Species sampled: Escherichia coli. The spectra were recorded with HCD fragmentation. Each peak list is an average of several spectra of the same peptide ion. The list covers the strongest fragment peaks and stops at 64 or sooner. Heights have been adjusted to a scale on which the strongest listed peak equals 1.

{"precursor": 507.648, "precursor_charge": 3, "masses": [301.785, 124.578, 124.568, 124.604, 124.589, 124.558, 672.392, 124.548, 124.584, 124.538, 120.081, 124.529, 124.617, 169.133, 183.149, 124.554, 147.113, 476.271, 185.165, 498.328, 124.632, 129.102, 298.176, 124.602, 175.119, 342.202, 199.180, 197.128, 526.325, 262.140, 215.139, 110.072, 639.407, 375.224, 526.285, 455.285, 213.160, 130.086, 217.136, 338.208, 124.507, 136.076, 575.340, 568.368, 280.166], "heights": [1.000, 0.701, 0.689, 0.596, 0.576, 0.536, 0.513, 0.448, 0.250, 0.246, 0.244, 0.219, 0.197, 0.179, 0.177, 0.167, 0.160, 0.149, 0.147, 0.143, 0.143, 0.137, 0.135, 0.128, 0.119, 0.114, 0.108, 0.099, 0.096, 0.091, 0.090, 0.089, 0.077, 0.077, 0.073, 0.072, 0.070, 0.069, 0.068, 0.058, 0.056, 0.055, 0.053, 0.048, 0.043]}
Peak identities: {"147.113": "y1", "262.140": "y2", "375.224": "y3", "476.271": "y4", "575.340": "y5", "672.392": "y6", "213.160": "b2", "342.202": "b3", "455.285": "b4", "568.368": "b5", "639.407": "b6", "129.102": "y1-H2O", "130.086": "y1-NH3", "185.165": "a2"}
Possible identities: {"LVELLAPIPVTLDK": 0.99}
Modified residues: none; Formula: C72H125N15O20; Calculated monoisotopic mass: 1519.9225 Da; Share of listed intensity explained: 19%; Cleavages seen: 11 of 13; Protein: 4,5-DOPA dioxygenase extradiol (ygiD, P24197); Position in protein: 101-114; Organism: Escherichia coli; Order taken from the database: L1-V2, P7-I8